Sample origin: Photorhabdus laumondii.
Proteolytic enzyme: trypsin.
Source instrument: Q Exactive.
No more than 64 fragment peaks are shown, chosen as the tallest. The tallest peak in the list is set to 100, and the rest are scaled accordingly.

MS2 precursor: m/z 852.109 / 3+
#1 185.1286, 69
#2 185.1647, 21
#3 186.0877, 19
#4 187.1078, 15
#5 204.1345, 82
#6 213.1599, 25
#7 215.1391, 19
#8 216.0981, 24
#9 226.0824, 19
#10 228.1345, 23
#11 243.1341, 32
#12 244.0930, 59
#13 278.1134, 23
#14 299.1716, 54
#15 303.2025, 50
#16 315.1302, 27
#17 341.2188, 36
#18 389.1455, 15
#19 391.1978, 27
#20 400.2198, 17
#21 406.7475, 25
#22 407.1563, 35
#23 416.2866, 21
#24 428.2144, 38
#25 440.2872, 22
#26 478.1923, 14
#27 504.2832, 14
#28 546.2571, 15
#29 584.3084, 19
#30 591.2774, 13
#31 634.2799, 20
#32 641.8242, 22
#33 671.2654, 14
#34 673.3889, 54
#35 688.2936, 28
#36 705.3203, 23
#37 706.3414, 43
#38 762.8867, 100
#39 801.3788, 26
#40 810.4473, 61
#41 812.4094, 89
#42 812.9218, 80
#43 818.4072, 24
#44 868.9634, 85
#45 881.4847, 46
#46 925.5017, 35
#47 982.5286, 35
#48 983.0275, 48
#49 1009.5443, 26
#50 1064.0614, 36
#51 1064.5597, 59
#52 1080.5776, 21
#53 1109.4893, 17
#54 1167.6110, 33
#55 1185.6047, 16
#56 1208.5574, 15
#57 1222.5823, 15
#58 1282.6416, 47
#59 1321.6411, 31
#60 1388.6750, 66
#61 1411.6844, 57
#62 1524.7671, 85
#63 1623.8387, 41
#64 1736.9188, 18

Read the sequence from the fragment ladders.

The 3+ precursor ion, m/z 852.109, has neutral mass 2553.305 Da.

y-ion ladder, read starting at the C-terminus, from H2O plus a proton (19.018):
y2 204.1345: +185.1167 = a gap that could be G + K
y3 303.2025: +99.0680 = V
y4 416.2866: +113.0841 = L/I
y? 673.3889: +257.1023 = a gap that could be A + W, or C(+57.02) + P, or E + Q
y? 810.4473: +137.0584 = H
y? 881.4847: +71.0374 = A
y? 1009.5443: +128.0596 = Q
y? 1080.5776: +71.0333 = A
y? 1167.6110: +87.0334 = S
y? 1282.6416: +115.0306 = D
y? 1411.6844: +129.0428 = E
y? 1524.7671: +113.0827 = L/I
y? 1623.8387: +99.0716 = V
y? 1736.9188: +113.0801 = L/I
Subtract the last y ion from the whole peptide (MH+): 817.39 = unidentified residues

b series (read from the N-terminus; start 1.007, a proton):
b2 185.1286: +184.1213 = a gap that could be A + L/I
b3 299.1716: +114.0430 = N
b4 428.2144: +129.0428 = E
b5 591.2774: +163.0630 = Y
b6 705.3203: +114.0429 = N
b7 818.4072: +113.0869 = L/I

Combined: [gap 184.1213]NEYNLLVLEDSAQAH[gap 257.1023]LV[gap 185.1167]. These steps give only the mass of each gap. L is written for L/I.

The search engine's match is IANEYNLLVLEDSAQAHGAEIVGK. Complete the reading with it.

Gap 184.1213 -> IA (184.121)
Gap 257.1023 -> GAE (257.101)
Gap 185.1167 -> GK (185.116)
Peptide mass: 2553.307 Da (calculated).

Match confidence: 99%
Fragment ions:
204.1345 y2
303.2025 y3
416.2866 y4
673.3889 y7
810.4473 y8
881.4847 y9
1009.5443 y10
1080.5776 y11
1167.6110 y12
584.3084 y12(2+)
1282.6416 y13
641.8242 y13(2+)
1411.6844 y14
706.3414 y14(2+)
1524.7671 y15
762.8867 y15(2+)
1623.8387 y16
1736.9188 y17
868.9634 y17(2+)
925.5017 y18(2+)
982.5286 y19(2+)
1064.0614 y20(2+)
1185.6047 y22(2+)
185.1286 b2
299.1716 b3
428.2144 b4
591.2774 b5
705.3203 b6
818.4072 b7
187.1078 y2-NH3
688.2936 b6-NH3
801.3788 b7-NH3
400.2198 a4
185.1647 internal LV-CO
186.0877 internal AN
213.1599 internal LV
215.1391 internal LE-CO
216.0981 internal NE-CO
226.0824 internal NE-H2O
228.1345 internal NL
243.1341 internal LE
244.0930 internal NE
278.1134 internal YN
315.1302 internal ANE
341.2188 internal NLL
389.1455 internal NEY-H2O
391.1978 internal YNL
407.1563 internal NEY
440.2872 internal NLLV
478.1923 internal ANEY
504.2832 internal YNLL
983.0275 y19(2+) isotope
1064.5597 y20(2+) isotope